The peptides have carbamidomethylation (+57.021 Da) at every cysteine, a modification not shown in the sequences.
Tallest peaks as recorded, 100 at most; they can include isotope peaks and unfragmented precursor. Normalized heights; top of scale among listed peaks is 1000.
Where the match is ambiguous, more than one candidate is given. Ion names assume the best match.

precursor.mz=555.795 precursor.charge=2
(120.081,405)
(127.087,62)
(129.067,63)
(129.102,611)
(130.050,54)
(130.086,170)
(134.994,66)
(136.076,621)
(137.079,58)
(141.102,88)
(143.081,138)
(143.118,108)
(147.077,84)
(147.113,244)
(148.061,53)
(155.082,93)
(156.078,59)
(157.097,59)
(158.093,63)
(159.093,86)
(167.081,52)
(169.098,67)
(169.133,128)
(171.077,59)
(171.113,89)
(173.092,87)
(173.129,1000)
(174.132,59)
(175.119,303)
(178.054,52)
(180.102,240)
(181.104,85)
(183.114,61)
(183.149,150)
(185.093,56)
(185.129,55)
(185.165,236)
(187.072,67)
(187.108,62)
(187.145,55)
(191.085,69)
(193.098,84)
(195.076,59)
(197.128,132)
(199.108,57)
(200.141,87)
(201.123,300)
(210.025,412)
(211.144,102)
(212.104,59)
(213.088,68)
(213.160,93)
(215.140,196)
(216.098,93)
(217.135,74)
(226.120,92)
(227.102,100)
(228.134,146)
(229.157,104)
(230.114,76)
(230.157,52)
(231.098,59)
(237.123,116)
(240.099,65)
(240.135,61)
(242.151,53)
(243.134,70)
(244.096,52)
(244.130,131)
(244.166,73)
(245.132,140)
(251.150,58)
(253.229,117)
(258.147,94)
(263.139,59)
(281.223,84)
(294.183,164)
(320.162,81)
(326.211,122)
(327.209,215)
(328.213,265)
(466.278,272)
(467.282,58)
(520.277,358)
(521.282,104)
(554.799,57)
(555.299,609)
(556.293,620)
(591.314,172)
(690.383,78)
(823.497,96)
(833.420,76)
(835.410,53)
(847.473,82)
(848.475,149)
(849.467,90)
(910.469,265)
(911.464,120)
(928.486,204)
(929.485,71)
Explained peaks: 147.113 y1 | 294.183 y2 | 690.383 y6 | 910.469 y8 | 201.123 b2 | 258.147 b3 | 520.277 b5 | 591.314 b6 | 129.102 y1-H2O | 130.086 y1-NH3 | 183.114 b2-H2O | 240.135 b3-H2O | 173.129 a2 | 320.162 VGY internal | 120.081 immonium F | 136.076 immonium Y | 137.079 immonium Y iso1 | 174.132 a2 iso1 | 521.282 b5 iso1 | 911.464 y8 iso1
First choice: TVGYVAPEFK
P(correct): 0.99
Mods: none; Theoretical neutral mass: 1109.5757 Da; Matched intensity: 35%; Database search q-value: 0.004; Termini: one end was not made by the enzyme

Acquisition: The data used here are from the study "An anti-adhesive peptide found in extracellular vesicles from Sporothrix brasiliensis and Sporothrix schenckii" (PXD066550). The sample analysed here came from Sporothrix sp. Proteins were digested with trypsin. Instrument and fragmentation method: Orbitrap Exploris 480, HCD.